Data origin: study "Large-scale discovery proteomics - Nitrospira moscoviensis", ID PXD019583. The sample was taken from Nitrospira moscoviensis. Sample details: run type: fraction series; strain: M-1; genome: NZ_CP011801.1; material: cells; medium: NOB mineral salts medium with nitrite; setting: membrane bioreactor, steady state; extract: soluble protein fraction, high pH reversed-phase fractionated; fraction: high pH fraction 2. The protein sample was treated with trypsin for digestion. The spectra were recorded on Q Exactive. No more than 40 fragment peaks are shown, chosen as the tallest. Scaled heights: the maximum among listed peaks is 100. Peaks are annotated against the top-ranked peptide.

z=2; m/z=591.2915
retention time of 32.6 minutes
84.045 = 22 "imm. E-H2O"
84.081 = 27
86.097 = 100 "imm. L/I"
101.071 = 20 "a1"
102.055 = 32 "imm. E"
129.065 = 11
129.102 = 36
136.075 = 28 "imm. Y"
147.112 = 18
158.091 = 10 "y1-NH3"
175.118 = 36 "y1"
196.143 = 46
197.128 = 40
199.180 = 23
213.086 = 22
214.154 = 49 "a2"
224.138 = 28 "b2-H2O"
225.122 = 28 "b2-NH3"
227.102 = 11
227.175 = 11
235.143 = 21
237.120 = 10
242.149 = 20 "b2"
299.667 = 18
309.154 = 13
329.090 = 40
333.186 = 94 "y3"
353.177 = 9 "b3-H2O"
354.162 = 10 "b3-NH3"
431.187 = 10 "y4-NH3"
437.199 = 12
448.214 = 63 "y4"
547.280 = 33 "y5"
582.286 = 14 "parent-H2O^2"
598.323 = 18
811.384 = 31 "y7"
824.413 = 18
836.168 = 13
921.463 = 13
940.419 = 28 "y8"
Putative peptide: QLETYVN[+0.9840]SAR (very strong)
Mods: deamidation on N7 | Formula: C50H80N14O19 | Precursor error: -3.4 ppm | Share of listed intensity explained: 61% | Backbone bonds with an ion: 6 of 9 | Observed mass: 1180.568 Da | Order not shown by the fragments: Q1-L2, T4-Y5, S8-A9